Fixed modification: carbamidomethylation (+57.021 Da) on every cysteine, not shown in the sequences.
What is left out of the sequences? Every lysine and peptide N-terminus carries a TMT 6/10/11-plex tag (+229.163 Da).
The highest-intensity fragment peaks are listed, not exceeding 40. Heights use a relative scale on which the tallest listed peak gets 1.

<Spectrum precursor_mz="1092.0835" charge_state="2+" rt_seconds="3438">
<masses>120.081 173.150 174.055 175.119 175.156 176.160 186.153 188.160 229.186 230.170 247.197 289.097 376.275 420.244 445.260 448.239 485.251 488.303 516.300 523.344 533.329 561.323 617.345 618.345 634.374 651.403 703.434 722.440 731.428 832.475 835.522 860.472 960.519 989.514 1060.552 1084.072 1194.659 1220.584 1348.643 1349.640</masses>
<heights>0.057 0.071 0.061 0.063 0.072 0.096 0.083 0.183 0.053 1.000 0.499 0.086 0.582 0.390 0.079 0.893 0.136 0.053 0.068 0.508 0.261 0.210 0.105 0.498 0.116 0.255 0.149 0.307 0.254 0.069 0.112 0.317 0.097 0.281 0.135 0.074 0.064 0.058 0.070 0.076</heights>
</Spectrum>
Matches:
1. W[Dioxidation]LGLEEACQLAQFK 90%
Formula: C93[13C]8H157N21[15N]2O28S
Calculated mass: 2182.1498 Da
Precursor error: +1.2 ppm
Bonds covered: 13 of 13
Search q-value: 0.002
Observed mass: 2182.152 Da
Assignments: 376.275 [y1], 523.344 [y2], 651.403 [y3], 722.440 [y4], 835.522 [y5], 1194.659 [y8], 448.239 [b1], 561.323 [b2], 618.345 [b3], 731.428 [b4], 860.472 [b5], 989.514 [b6], 1060.552 [b7], 1220.584 [b8], 1348.643 [b9], 634.374 [y3-17], 420.244 [a1], 533.329 [a2], 703.434 [a4], 832.475 [a5], 289.097 [internal-CQ], 120.081 [imm F], 230.170 [whole tag], 1349.640 [b9 iso1]

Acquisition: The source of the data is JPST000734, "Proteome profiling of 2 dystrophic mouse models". The sample analysed here came from Mus musculus. Recorded for this sample: strain: C57BL/6 background; material: tibialis anterior muscle; health: mixed: healthy and Duchenne muscular dystrophy models; multiplexed genotypes: wild type, mdx, mdx52 (3 mice each); fraction: IEF fraction 52. The protease here was trypsin. Data were collected with HCD fragmentation on Q Exactive.